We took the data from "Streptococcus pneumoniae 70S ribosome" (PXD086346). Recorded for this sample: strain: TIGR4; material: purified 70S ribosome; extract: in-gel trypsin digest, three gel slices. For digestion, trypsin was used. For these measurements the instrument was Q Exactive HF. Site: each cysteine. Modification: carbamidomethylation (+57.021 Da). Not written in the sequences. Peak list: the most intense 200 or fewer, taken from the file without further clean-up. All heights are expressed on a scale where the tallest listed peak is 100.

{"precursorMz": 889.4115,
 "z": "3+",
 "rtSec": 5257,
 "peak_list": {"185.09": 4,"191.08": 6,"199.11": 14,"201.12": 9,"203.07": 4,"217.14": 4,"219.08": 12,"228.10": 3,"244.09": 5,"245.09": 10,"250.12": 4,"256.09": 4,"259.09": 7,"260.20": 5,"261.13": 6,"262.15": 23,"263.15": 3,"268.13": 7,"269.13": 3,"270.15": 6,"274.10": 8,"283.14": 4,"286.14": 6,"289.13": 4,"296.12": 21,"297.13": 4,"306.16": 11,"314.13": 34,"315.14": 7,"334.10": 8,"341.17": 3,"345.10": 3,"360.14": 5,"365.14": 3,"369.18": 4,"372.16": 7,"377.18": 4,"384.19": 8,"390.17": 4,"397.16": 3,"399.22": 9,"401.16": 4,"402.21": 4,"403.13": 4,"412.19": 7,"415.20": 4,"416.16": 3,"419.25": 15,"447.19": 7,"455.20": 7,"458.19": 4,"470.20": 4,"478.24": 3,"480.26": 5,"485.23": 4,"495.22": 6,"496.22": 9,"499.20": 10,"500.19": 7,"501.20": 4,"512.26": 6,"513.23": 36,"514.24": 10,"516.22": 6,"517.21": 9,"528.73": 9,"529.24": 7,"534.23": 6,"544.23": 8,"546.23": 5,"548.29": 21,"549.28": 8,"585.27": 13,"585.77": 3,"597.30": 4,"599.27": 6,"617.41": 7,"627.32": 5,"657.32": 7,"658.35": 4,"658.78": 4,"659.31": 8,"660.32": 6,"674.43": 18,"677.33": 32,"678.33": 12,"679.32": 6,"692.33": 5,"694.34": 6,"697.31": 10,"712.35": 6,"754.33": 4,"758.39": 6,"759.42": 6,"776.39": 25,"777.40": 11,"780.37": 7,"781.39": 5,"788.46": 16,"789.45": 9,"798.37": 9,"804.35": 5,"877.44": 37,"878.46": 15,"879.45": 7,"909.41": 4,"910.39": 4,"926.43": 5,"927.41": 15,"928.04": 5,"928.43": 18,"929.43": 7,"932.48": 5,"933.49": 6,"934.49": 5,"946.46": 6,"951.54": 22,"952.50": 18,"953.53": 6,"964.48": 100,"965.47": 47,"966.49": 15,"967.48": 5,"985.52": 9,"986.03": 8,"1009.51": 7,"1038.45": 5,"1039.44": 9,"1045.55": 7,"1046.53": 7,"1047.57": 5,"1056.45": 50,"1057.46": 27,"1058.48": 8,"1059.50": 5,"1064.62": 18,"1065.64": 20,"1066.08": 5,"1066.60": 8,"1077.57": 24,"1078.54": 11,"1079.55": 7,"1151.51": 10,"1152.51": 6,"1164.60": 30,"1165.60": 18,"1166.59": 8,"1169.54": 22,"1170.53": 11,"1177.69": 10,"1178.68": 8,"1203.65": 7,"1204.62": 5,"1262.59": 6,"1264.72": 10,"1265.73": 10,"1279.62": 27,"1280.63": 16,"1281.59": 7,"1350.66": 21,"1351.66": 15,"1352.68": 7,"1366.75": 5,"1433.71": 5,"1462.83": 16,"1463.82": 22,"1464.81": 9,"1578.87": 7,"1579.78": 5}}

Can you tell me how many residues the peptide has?
Its length is 24 residues.

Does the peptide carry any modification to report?
Yes, this peptide carries oxidation on M12.

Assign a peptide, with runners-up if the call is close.
1. TPANEPSTEELM[Oxidation]ADSLSTVEEIMR | near certain, 99%

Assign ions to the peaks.
964.48 y8+
1056.45 b10+
877.44 y7+
513.23 b5+
314.13 EPS internal
677.33 y5+
1164.60 y10+
1279.62 y11+
1057.46 b10+ isotope
776.39 y6+
1077.57 y9+
1169.54 b11+
1350.66 y12+
296.12 EPS-H2O internal
548.29 y4+
1165.60 y10+ isotope
1280.63 y11+ isotope
927.41 b9+
1351.66 y12+ isotope
419.25 y3+
199.11 b2+
219.08 M[Oxidation]A internal
777.40 y6+ isotope
306.16 y2+
514.24 b5+ isotope
697.31 b7+
1151.51 b11-H2O+
798.37 b8+
1039.44 b10-NH3+
201.12 SL internal
659.31 y5-H2O+
384.19 b4+
315.14 EPS internal isotope
412.19 PANE internal
372.16 ELM[Oxidation]-H2O internal
259.09 EE internal
270.15 b3+
758.39 y6-H2O+
261.13 LM[Oxidation] internal
660.32 y5-H2O+ isotope
191.08 M[Oxidation]A-CO internal
946.46 y8-H2O+
495.22 b5-H2O+
1262.59 y11-NH3+
1152.51 b11-H2O+ isotope
1038.45 b10-H2O+
1433.71 y13-CH4SO+
926.43 y16-NH3++
244.09 NE internal
910.39 b9-NH3+
909.41 b9-H2O+
289.13 y2-NH3+
203.07 DS internal
185.09 PS internal
297.13 EPS-H2O internal isotope
390.17 ELM[Oxidation] internal
402.21 y3-NH3+

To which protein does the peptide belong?
Endolytic murein transglycosylase (mltG, A0A0H2UQS8), residues 40 to 63.

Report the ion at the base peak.
m/z 964.48 = y8+; the last 8 residues (STVEEIMR), charge 1+.